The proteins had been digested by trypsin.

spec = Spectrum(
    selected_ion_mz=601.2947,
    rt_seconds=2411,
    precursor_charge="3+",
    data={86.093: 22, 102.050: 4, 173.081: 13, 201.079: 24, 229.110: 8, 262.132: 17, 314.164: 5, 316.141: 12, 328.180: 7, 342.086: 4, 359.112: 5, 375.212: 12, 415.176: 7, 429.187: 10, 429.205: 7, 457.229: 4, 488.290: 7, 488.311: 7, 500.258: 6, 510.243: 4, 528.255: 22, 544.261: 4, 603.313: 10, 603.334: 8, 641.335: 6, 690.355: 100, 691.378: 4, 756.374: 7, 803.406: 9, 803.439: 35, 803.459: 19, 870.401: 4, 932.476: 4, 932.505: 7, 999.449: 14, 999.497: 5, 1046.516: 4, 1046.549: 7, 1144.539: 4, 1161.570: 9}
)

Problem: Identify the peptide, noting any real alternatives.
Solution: {"AEIDVLDNELSDLLDK": "99%"}

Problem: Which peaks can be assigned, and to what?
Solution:
429.205	b4
457.229	int EIDV
488.311	y4
603.334	y5
690.355	y6
756.374	b7
803.459	y7
932.505	y8
999.449	b9
1046.549	y9
1144.539	y10-NH3
1161.570	y10